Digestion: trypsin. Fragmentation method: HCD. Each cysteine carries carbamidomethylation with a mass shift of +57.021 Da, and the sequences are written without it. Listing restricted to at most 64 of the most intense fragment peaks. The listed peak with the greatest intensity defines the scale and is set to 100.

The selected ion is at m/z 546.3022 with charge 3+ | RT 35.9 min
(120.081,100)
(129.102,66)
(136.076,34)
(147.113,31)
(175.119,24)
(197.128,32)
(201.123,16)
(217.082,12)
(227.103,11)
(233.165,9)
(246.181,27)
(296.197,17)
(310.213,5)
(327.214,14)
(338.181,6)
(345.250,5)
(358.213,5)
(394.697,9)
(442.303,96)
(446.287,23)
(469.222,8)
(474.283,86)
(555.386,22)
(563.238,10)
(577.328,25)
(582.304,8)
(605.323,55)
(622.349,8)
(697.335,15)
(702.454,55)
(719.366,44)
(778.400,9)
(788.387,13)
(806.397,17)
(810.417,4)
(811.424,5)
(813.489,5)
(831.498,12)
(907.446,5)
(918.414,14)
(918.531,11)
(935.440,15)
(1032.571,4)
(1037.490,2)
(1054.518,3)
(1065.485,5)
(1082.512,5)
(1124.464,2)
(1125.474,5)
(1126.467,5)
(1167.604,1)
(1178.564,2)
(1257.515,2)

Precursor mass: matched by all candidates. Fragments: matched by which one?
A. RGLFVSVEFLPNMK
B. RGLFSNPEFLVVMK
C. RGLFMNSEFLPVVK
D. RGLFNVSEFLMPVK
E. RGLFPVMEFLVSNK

C, sequence RGLFMNSEFLPVVK. Matches among the b and y ions: 4 for A, 5 for B, 16 for C, 5 for D and 4 for E.

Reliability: 0.99
Matched peaks:
imm. F: 120.081
y1-H2O: 129.102
y1: 147.113
int(PV): 197.128
int(SE): 217.082
y2: 246.181
int(PVV): 296.197
int(LPV): 310.213
b3: 327.214
y3: 345.250
int(FLP): 358.213
b7-H2O++: 394.697
y4: 442.303
a4: 446.287
b4: 474.283
y5: 555.386
a5: 577.328
b5: 605.323
y6: 702.454
b6: 719.366
a7: 778.400
b7-H2O: 788.387
b7: 806.397
y7-H2O: 813.489
y7: 831.498
a8: 907.446
b8-NH3: 918.414
y8: 918.531
b8: 935.440
y9: 1032.571
a9: 1054.518
b9-NH3: 1065.485
b9: 1082.512
b10-NH3: 1178.564